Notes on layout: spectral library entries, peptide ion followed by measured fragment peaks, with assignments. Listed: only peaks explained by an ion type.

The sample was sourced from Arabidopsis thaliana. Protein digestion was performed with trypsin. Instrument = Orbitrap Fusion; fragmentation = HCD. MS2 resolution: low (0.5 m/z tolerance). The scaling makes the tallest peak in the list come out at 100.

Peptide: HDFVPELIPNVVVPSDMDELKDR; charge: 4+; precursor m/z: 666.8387
MZ=253.22 | RelativeIntensity=11 | label=b2
MZ=272.16 | RelativeIntensity=12 | label=y2-18
MZ=363.46 | RelativeIntensity=11 | label=b6(2+)
MZ=382.32 | RelativeIntensity=11 | label=b3-18
MZ=400.26 | RelativeIntensity=18 | label=b3
MZ=453.85 | RelativeIntensity=16 | label=y7(2+)
MZ=467.30 | RelativeIntensity=10 | label=b8-18(2+)
MZ=499.30 | RelativeIntensity=47 | label=b4
MZ=653.09 | RelativeIntensity=49 | label=y11(2+)
MZ=660.39 | RelativeIntensity=10 | label=y5
MZ=702.51 | RelativeIntensity=11 | label=y12(2+)
MZ=725.44 | RelativeIntensity=46 | label=b6
MZ=726.46 | RelativeIntensity=18 | label=b6 isotope
MZ=838.50 | RelativeIntensity=71 | label=b7
MZ=839.56 | RelativeIntensity=40 | label=b7 isotope
MZ=906.50 | RelativeIntensity=17 | label=y7
MZ=951.67 | RelativeIntensity=32 | label=b8
MZ=952.61 | RelativeIntensity=13 | label=b8 isotope
MZ=1108.66 | RelativeIntensity=17 | label=y9
MZ=1109.64 | RelativeIntensity=10 | label=y9 isotope
MZ=1162.73 | RelativeIntensity=47 | label=b10
MZ=1163.66 | RelativeIntensity=18 | label=b10 isotope
MZ=1205.81 | RelativeIntensity=100 | label=y10
MZ=1304.75 | RelativeIntensity=13 | label=y11
MZ=1305.81 | RelativeIntensity=11 | label=y11 isotope
Reliability: almost certain

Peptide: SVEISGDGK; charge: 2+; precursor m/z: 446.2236
MZ=204.15 | RelativeIntensity=51 | label=y2
MZ=316.25 | RelativeIntensity=13 | label=b3
MZ=319.15 | RelativeIntensity=15 | label=y3
MZ=376.31 | RelativeIntensity=24 | label=y4
MZ=377.23 | RelativeIntensity=3 | label=y4 isotope
MZ=463.47 | RelativeIntensity=97 | label=y5
MZ=576.49 | RelativeIntensity=53 | label=y6
MZ=577.44 | RelativeIntensity=11 | label=y6 isotope
MZ=705.50 | RelativeIntensity=100 | label=y7
MZ=706.49 | RelativeIntensity=32 | label=y7 isotope
Reliability: almost certain

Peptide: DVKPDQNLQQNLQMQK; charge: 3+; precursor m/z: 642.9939
MZ=215.15 | RelativeIntensity=35 | label=b2
MZ=275.23 | RelativeIntensity=22 | label=y2
MZ=440.39 | RelativeIntensity=12 | label=b4
MZ=534.48 | RelativeIntensity=25 | label=y4
MZ=622.93 | RelativeIntensity=14 | label=y10(2+)
MZ=647.52 | RelativeIntensity=34 | label=y5
MZ=683.46 | RelativeIntensity=35 | label=b6
MZ=684.45 | RelativeIntensity=19 | label=b6 isotope
MZ=697.84 | RelativeIntensity=40 | label=b12(2+)
MZ=744.53 | RelativeIntensity=15 | label=y12(2+) or y6-17
MZ=761.63 | RelativeIntensity=41 | label=y6 or b13(2+)
MZ=780.52 | RelativeIntensity=18 | label=b7-17
MZ=797.63 | RelativeIntensity=100 | label=b7
MZ=798.63 | RelativeIntensity=27 | label=b7 isotope
MZ=857.15 | RelativeIntensity=12 | label=y14(2+)
MZ=871.61 | RelativeIntensity=23 | label=y7-18
MZ=889.68 | RelativeIntensity=56 | label=y7
MZ=910.64 | RelativeIntensity=18 | label=b8
MZ=1017.75 | RelativeIntensity=45 | label=y8
Reliability: almost certain

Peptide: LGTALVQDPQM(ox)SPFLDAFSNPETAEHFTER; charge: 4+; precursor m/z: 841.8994
MZ=343.26 | RelativeIntensity=31 | label=b4
MZ=456.31 | RelativeIntensity=38 | label=b5
MZ=552.32 | RelativeIntensity=22 | label=y4
MZ=555.41 | RelativeIntensity=21 | label=b6
MZ=608.83 | RelativeIntensity=39 | label=y10(2+)
MZ=671.44 | RelativeIntensity=15 | label=y5-18 or y17(3+)
MZ=683.49 | RelativeIntensity=21 | label=b7
MZ=689.50 | RelativeIntensity=33 | label=y5
MZ=703.67 | RelativeIntensity=34 | label=y18(3+)
MZ=709.47 | RelativeIntensity=29 | label=y12(2+)
MZ=783.01 | RelativeIntensity=36 | label=y13(2+)
MZ=798.56 | RelativeIntensity=24 | label=b8
MZ=818.52 | RelativeIntensity=48 | label=y6
MZ=856.80 | RelativeIntensity=16 | label=b16-18(2+) or y22(3+)
MZ=876.26 | RelativeIntensity=68 | label=y15(2+)
MZ=889.58 | RelativeIntensity=30 | label=y7
MZ=890.60 | RelativeIntensity=18 | label=y7 isotope
MZ=932.45 | RelativeIntensity=27 | label=y16(2+)
MZ=990.59 | RelativeIntensity=24 | label=y8
MZ=1023.70 | RelativeIntensity=20 | label=b10
MZ=1054.71 | RelativeIntensity=45 | label=y18(2+)
MZ=1098.08 | RelativeIntensity=17 | label=y19(2+)
MZ=1119.75 | RelativeIntensity=15 | label=y9
MZ=1216.75 | RelativeIntensity=100 | label=y10
MZ=1217.80 | RelativeIntensity=69 | label=y10 isotope
MZ=1257.77 | RelativeIntensity=16 | label=b12
Reliability: almost certain